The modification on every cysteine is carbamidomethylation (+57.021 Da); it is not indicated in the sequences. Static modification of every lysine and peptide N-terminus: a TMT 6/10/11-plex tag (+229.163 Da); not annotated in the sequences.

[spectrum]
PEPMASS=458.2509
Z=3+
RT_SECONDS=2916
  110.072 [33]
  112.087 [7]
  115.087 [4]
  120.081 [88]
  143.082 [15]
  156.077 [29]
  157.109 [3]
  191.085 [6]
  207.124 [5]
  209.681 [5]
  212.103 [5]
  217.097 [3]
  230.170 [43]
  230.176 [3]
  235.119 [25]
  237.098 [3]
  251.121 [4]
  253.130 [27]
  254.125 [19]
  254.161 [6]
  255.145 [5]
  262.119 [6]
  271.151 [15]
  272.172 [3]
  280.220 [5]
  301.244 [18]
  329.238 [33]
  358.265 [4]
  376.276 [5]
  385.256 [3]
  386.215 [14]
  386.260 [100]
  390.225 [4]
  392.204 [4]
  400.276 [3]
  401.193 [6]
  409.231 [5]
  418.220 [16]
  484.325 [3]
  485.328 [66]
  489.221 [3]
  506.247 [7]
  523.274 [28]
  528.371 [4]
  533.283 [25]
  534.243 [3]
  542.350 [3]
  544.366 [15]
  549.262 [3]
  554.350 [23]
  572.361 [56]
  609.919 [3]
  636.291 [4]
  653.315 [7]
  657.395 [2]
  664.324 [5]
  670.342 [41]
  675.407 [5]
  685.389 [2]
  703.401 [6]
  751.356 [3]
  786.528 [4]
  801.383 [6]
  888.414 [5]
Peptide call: VGVSMFNRPH
Reliability: confident
Calculated mass: 1371.7284 Da
Error: +1.8 ppm
Matched intensity: 80%
Bonds covered: 9 of 9
Species: Homo sapiens
Precursor neutral mass: 1371.731 Da
Assignments: 110.072 is immonium H, 112.087 is immonium R-NH3, 120.081 is immonium F, 156.077 is y1, 230.170 is cleaved tag, 235.119 is y2-H2O, 253.130 is y2, 254.161 is internal RP, 262.119 is internal FN, 271.151 is internal NR, 301.244 is a1, 329.238 is b1, 358.265 is a2, 386.260 is b2, 392.204 is y3-NH3, 401.193 is y6++, 409.231 is y3, 418.220 is internal FNR, 485.328 is b3, 506.247 is y4-NH3, 523.274 is y4, 544.366 is a4, 549.262 is internal MFNR, 554.350 is b4-H2O, 572.361 is b4, 653.315 is y5-NH3, 670.342 is y5, 675.407 is a5, 685.389 is b5-H2O, 703.401 is b5, 801.383 is y6, 888.414 is y7

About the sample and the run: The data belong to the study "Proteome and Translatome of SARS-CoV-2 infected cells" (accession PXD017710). Taxon: Homo sapiens. Methanol/chloroform precipitation, urea lysis, LysC/trypsin digestion, C18 SepPak desalting, TMT labelling, pooling, high-pH reversed-phase fractionation (8 fractions); Q Exactive HF. Conditions of this sample: run type: fraction series; material: cells; fraction: 8. Proteins were digested with trypsin. The instrument in this experiment was Q Exactive HF; ions were fragmented by HCD.